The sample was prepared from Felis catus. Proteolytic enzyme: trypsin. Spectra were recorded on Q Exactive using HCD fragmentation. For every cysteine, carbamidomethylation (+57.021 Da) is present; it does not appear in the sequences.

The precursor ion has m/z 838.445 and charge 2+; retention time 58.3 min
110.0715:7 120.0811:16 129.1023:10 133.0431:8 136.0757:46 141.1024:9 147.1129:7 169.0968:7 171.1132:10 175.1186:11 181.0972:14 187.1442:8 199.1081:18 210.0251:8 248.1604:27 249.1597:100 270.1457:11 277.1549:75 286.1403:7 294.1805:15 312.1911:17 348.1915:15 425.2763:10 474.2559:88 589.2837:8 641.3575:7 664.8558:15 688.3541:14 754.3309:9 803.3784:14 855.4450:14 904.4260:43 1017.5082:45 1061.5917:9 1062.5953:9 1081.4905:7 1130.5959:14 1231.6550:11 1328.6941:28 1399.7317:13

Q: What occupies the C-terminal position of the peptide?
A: It is lysine (K).

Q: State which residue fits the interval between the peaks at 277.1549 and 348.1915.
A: Measured gap 71.0366 versus residue mass 71.0371: a match to alanine (A).

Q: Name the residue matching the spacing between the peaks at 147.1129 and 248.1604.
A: Observed difference: 101.0475. Matching residue: threonine (T). Residue mass: 101.0477.

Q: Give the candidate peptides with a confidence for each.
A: YIAPTILTDVDPETK (very strong, 99%)

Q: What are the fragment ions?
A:
mz,ion
147.1129,y1
248.1604,y2
474.2559,y4
589.2837,y5
688.3541,y6
803.3784,y7
904.4260,y8
1017.5082,y9
1130.5959,y10
1328.6941,y12
664.8558,y12^2
1399.7317,y13
277.1549,b2
348.1915,b3
129.1023,y1-18
249.1597,a2
141.1024,int(AP-28)
169.0968,int(AP)
171.1132,int(PT-28)
181.0972,int(PT-18)
199.1081,int(PT)
270.1457,int(APT)
294.1805,int(PTI-18)
312.1911,int(PTI)
425.2763,int(PTIL)
136.0757,Y immonium

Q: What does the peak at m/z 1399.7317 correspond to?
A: Ion: y13. m/z: 1399.7317. Corresponds to the last 13 residues (APTILTDVDPETK), charge 1+.